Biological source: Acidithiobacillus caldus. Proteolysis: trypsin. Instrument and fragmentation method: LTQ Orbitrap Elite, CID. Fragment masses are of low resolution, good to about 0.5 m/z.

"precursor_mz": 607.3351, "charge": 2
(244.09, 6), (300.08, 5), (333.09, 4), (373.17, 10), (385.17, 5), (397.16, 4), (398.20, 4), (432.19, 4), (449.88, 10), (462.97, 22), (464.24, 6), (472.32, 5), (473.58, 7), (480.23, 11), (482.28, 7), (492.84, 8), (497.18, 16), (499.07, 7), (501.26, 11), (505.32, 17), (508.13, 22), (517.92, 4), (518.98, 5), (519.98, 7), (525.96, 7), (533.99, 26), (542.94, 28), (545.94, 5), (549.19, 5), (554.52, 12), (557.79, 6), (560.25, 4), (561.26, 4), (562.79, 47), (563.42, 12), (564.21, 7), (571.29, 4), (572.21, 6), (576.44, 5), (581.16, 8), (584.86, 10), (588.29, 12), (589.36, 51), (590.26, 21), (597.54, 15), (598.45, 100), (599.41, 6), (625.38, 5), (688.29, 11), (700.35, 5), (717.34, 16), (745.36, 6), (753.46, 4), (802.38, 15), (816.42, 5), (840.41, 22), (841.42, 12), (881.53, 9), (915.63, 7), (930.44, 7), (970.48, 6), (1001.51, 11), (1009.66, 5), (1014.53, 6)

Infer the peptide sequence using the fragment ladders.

Precursor (2+) at m/z 607.3351: neutral mass 1212.656 Da.

Stepping through the y ions from the C-terminus, beginning from water plus a proton (19.018):
y? 333.09: +314.07 = a gap that may be K/Q + W (this step gives no order)
y? 589.36: +256.27 = maybe K/Q + K/Q
y? 717.34: +127.98 = K/Q
y? 816.42: +99.08 = V
y? 930.44: +114.02 = N
y? 1001.51: +71.07 = A
Subtracting the last y ion from MH+: 212.15 = a gap that may be D + P, or L/I + V (this step gives no order)

b ladder (N-terminus first), start = proton (1.007):
b? 398.20: +397.19 = a stretch that the mass alone does not identify
b? 497.18: +98.98 = V
b? 625.38: +128.20 = K/Q
b? 753.46: +128.08 = K/Q
b? 881.53: +128.07 = K/Q
b? 1009.66: +128.13 = K/Q
MH+ minus water minus the last b ion: 185.99 = a gap that may be W, or A + D, or E + G, or S + V (this step gives no order)

That gives [gap 212.15]ANV(K/Q)(K/Q)(K/Q)(K/Q)[gap 185.99]; these steps do not settle the rest.

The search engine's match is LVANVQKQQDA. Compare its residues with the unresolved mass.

212.15: LV, 212.152 by calculation
185.99: DA, 186.064 by calculation
The peptide's calculated mass is 1212.646 Da.

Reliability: 99%
Fragment ions: 333.09: y(3) | 398.20: b(4) | 480.23: b(5)-NH3 | 497.18: b(5) | 501.26: y(9)^2+ | 505.32: b(9)^2+ | 562.79: b(10)^2+ | 571.29: y(5)-H2O | 572.21: y(5)-NH3 | 589.36: y(5) | 590.26: y(5) isotope | 598.45: precursor-H2O^2+ | 625.38: b(6) | 700.35: y(6)-NH3 | 717.34: y(6) | 753.46: b(7) | 816.42: y(7) | 881.53: b(8) | 930.44: y(8) | 1001.51: y(9) | 1009.66: b(9)